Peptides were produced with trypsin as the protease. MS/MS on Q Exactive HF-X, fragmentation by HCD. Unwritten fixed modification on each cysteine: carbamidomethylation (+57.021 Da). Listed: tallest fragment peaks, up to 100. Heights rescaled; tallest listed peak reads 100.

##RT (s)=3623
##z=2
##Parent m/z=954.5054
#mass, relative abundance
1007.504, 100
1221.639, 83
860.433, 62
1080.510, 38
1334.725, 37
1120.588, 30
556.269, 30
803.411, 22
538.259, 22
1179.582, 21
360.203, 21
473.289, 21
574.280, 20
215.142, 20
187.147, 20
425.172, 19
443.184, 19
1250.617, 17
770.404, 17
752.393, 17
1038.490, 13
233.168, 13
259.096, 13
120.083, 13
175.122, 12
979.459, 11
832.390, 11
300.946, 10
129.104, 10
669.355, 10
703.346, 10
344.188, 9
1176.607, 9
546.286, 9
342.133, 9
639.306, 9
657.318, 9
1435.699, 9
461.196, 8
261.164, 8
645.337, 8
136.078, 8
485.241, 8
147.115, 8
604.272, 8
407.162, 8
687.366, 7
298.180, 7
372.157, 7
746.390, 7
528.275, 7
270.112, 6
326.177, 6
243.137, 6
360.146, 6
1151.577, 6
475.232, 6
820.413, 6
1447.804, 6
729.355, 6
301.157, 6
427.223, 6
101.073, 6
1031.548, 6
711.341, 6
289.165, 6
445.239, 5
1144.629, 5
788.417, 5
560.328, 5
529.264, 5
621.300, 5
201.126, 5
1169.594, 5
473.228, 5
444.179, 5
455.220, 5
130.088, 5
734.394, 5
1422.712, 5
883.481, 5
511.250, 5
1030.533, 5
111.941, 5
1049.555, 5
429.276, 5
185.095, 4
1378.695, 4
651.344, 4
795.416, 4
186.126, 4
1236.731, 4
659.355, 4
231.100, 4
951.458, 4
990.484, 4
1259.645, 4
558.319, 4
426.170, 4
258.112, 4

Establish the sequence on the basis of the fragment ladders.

The 2+ precursor at m/z 954.5054 corresponds to a neutral mass of 1906.996 Da.

y ladder as read from the C-terminus, with water plus a proton (19.018) as the base:
y1 175.122: +156.104 = R
y2 289.165: +114.043 = N
y3 360.203: +71.038 = A
y4 473.289: +113.086 = L/I
y6 645.337: +172.048 = a gap consistent with D + G
y7 746.390: +101.053 = T
y8 803.411: +57.021 = G
y9 860.433: +57.022 = G
y10 1007.504: +147.071 = F
y11 1120.588: +113.084 = L/I
y12 1221.639: +101.051 = T
y13 1334.725: +113.086 = L/I
y14 1447.804: +113.079 = L/I
From the last y ion up to MH+: 460.20 = residues left unassigned

We read the b series from the N-terminus, starting from a proton (1.007):
b2 259.096: +258.089 = perhaps E + E
b3 360.146: +101.050 = T
b4 461.196: +101.050 = T
b5 574.280: +113.084 = L/I
b6 687.366: +113.086 = L/I
b7 788.417: +101.051 = T

That gives [258.089 Da]TTLLTLFGGT[172.048 Da]LANR; these steps do not settle the rest. Any L could be I.

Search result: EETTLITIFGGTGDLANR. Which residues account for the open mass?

EE weighs 258.085, for the gap of 258.089.
GD weighs 172.048, for the gap of 172.048.
Whole peptide: calculated 1906.964 Da, measured 1906.996.

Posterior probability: 99%
Fragment assignments:
ion	m/z
y10	1007.504
y12	1221.639
y9	860.433
y13	1334.725
y11	1120.588
b5-H2O	556.269
y8	803.411
y3	360.203
y4	473.289
b5	574.280
int TL	215.142
int TL-CO	187.147
b4-H2O	443.184
b7-H2O	770.404
b2	259.096
imm(F)	120.083
y1	175.122
b6-H2O	669.355
a5	546.286
b3-H2O	342.133
b4	461.196
y6	645.337
b6	687.366
y7	746.390
b3	360.146
y14	1447.804
y2	289.165
int ETTL	445.239
b7	788.417
b8-H2O	883.481
int TTLI	429.276
y13-NH3++	659.355
a2	231.100
y10-NH3	990.484
Probable second peptide in the scan: LFTDSLANKGEPGDTYLSMMEWNIK (3+), giving y1 147.115, b2 261.164, y4 560.328, y6 820.413, y7 951.458, y8 1038.490, y9 1151.577, b11 1176.607